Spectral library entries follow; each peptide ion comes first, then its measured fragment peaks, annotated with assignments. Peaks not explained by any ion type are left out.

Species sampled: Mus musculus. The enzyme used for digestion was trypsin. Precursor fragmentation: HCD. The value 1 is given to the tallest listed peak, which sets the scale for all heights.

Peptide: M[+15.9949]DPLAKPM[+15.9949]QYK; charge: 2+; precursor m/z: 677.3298
1091.5879 / 0.174 "y9"; 881.4577 / 0.306 "y7"; 817.4531 / 0.118 "y7-CH4SO"; 810.4115 / 0.197 "y6"; 682.3231 / 0.509 "y5";
668.3237 / 0.191 "p-H2O++"; 645.3331 / 0.652 "p-CH4SO++"; 618.3244 / 0.225 "y5-CH4SO"; 568.2493 / 0.233 "y4-NH3"; 546.3000 / 1.000 "y9++";
544.2469 / 0.112 "b5"; 514.3015 / 0.400 "y9-CH4SO++"; 473.2114 / 0.123 "b4"; 360.1234 / 0.121 "b3"; 263.0693 / 0.391 "b2";
199.0721 / 0.112 "b2-CH4SO"; 147.1129 / 0.334 "y1"; 136.0758 / 0.197 "immonium Y"; 130.0863 / 0.154 "y1-NH3"; 129.1026 / 0.385 "y1-H2O";
101.0716 / 0.101 "immonium Q"
Confidence: very high, 99%

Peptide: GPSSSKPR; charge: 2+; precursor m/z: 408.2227
661.3644 / 0.371 "y6"; 574.3262 / 0.238 "y5"; 487.2972 / 0.155 "y4"; 399.2175 / 0.188 "p-H2O++"; 379.7096 / 0.271 "y7++";
272.1716 / 0.157 "y2"; 224.1026 / 0.230 "b3-H2O"; 175.1189 / 0.205 "y1"; 155.0811 / 0.569 "b2"; 137.0708 / 0.195 "b2-H2O";
127.0865 / 1.000 "a2"; 84.0811 / 0.204 "immonium K-NH3"; 70.0656 / 0.377 "immonium P"; 60.0451 / 0.170 "immonium S"
Confidence: very high, 99%

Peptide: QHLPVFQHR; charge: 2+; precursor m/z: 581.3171
896.5102 / 0.266 "y7"; 783.4250 / 1.000 "y6"; 587.3030 / 0.071 "y4"; 572.8063 / 0.358 "p-NH3++"; 572.3122 / 0.233 "p-H2O++";
392.2166 / 0.049 "y6++"; 379.2091 / 0.231 "b3"; 362.1807 / 0.150 "b3-NH3"; 361.1963 / 0.140 "b3-H2O"; 266.1246 / 0.274 "b2";
251.1492 / 0.077 "internal HL"; 249.0974 / 0.658 "b2-NH3"; 248.1140 / 0.316 "b2-H2O"; 197.1280 / 0.052 "internal PV"; 175.1190 / 0.236 "y1";
120.0809 / 0.105 "immonium F"; 110.0714 / 0.208 "immonium H"; 101.0715 / 0.080 "a1"; 86.0969 / 0.280 "immonium L/I"; 84.0448 / 0.093 "immonium Q-NH3"
Confidence: very high, 99%

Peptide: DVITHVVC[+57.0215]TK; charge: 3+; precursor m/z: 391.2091
606.3258 / 0.112 "y5"; 566.2947 / 0.075 "b5"; 507.2606 / 0.114 "y4"; 422.7195 / 0.153 "y7++"; 372.1970 / 0.251 "y6++";
187.1076 / 0.469 "a2"; 147.1126 / 0.286 "y1"; 130.0864 / 0.210 "y1-NH3"; 129.1021 / 0.429 "y1-H2O"; 110.0715 / 0.311 "immonium H";
86.0969 / 1.000 "immonium L/I"; 84.0812 / 0.304 "immonium K-NH3"
Confidence: very high, 99%

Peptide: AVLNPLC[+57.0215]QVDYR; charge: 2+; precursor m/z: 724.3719
1277.6344 / 0.092 "y10"; 1164.5450 / 0.281 "y9"; 1147.5171 / 0.021 "y9-NH3"; 1050.5021 / 1.000 "y8"; 1033.4744 / 0.017 "y8-NH3";
953.4469 / 0.121 "y7"; 840.3649 / 0.288 "y6"; 823.3365 / 0.013 "y6-NH3"; 713.3305 / 0.083 "internal PLC[+57.0215]QVD"; 680.3336 / 0.096 "y5";
663.3140 / 0.017 "y5-NH3"; 662.3264 / 0.011 "y5-H2O"; 591.3466 / 0.017 "b6-NH3"; 582.7748 / 0.050 "y9++"; 574.2664 / 0.014 "y9-NH3++";
552.2781 / 0.053 "y4"; 525.7552 / 0.398 "y8++"; 499.2352 / 0.026 "internal PLC[+57.0215]Q"; 495.2937 / 0.016 "b5"; 478.2670 / 0.025 "b5-NH3";
477.2253 / 0.012 "y7++"; 453.2088 / 0.078 "y3"; 420.6885 / 0.022 "y6++"; 398.2384 / 0.059 "b4"; 381.2104 / 0.010 "b4-NH3";
371.1732 / 0.032 "internal PLC[+57.0215]"; 370.2454 / 0.016 "a4"; 338.1818 / 0.481 "y2"; 327.2021 / 0.020 "internal VLN"; 325.1869 / 0.040 "internal LNP";
321.1571 / 0.015 "y2-NH3"; 284.1965 / 0.164 "b3"; 266.1859 / 0.023 "b3-H2O"; 228.1341 / 0.204 "internal LN"; 213.1591 / 0.011 "internal VL";
212.1035 / 0.023 "internal NP"; 211.1432 / 0.042 "internal PL"; 200.1392 / 0.060 "internal LN-CO"; 185.1646 / 0.014 "internal VL-CO"; 183.1491 / 0.068 "internal PL-CO";
175.1186 / 0.054 "y1"; 171.1127 / 0.400 "b2"; 143.1178 / 0.296 "a2"
Confidence: very high, 99%